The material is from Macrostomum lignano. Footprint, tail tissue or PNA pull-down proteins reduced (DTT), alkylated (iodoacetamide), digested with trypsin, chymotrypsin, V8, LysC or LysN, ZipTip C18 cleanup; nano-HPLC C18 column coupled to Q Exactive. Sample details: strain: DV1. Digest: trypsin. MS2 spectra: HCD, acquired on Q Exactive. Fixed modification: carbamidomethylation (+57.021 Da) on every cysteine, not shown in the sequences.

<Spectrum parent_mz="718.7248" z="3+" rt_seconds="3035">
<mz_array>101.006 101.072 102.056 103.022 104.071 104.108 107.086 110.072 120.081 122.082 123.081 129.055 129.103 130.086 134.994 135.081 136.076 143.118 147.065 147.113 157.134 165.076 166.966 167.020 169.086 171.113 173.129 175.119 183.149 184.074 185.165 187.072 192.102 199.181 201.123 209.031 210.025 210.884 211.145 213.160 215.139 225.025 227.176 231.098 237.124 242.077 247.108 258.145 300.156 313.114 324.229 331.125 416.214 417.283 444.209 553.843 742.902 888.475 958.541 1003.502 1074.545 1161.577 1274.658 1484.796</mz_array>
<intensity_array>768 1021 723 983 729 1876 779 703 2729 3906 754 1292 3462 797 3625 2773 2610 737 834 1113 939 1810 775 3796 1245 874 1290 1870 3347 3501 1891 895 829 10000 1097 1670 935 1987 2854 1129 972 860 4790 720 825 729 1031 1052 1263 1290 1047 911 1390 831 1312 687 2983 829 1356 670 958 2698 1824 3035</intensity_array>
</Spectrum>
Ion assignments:
102.056	E immonium
129.103	y1-18
130.086	y1-17
147.113	y1
199.181	a2
227.176	b2
258.145	y5-17^2
300.156	internal-LAD
324.229	internal-LPI
331.125	internal-ADSG
417.283	y4
742.902	y14^2
888.475	y8
1003.502	y9
1074.545	y10
1161.577	y11
1274.658	y12
1484.796	y14
Possible sequences:
- LLADSGLPILSADNLEDAAKK (prob. 0.90)
Formula: C94H160N24O33; Calculated mass: 2153.1580 Da; Explained intensity: 36%; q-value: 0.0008; Observed mass: 2153.153 Da